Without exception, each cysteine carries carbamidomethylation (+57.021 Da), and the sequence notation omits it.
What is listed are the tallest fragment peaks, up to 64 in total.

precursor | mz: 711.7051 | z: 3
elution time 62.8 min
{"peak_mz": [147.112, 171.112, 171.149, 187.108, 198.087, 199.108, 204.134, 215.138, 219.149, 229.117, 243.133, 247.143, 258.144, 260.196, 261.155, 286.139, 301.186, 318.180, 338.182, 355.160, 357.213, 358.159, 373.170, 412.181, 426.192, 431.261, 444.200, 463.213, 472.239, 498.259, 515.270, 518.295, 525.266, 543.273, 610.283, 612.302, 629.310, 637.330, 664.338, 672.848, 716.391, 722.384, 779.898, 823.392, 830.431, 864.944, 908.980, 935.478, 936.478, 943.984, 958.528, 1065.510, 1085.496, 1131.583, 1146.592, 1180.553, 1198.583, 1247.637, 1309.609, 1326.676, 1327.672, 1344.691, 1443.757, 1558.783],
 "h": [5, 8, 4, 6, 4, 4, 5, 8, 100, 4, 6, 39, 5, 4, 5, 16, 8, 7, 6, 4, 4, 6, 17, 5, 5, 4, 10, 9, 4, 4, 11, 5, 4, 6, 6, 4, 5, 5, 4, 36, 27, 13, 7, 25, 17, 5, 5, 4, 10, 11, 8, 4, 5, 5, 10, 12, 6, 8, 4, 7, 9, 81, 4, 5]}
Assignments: 147.11: y1, 260.20: y2, 431.26: y4, 518.30: y5, 716.39: y7, 830.43: y8, 958.53: y9, 1146.59: y11, 1247.64: y12, 1344.69: y13, 672.85: y13 2+, 1443.76: y14, 722.38: y14 2+, 1558.78: y15, 779.90: y15 2+, 864.94: y17 2+, 943.98: y19 2+, 247.14: b2, 318.18: b3, 357.21: y3-NH3, 1326.68: y13-H2O, 1327.67: y13-NH3, 664.34: y13-NH3 2+, 935.48: y19-NH3 2+, 219.15: a2, 171.11: int VA, 199.11: int PT, 229.12: int ID, 258.14: int VAS, 286.14: int GID, 373.17: int SGID, 629.31: int PTGMKN
Suggested sequence: FVASGIDVPTGMKNPTSGNLK
Reliability: near certain, 99%
Chemical formula: C93H153N25O30S
Calculated monoisotopic mass: 2132.0936 Da
Precursor error: -0.1 ppm
Explained intensity: 70%
Backbone bonds with an ion: 15 of 20
Observed mass: 2132.093 Da

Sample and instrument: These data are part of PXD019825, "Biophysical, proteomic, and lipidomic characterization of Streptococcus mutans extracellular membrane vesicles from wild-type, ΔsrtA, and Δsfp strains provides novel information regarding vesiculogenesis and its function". The specimen is from Streptococcus mutans serotype C. The sample: material: cytoplasmic membrane; medium: Terleckyj defined medium; genotype: sfp deletion. For digestion, trypsin was used. The mass spectrometer used for acquisition was Q Exactive HF.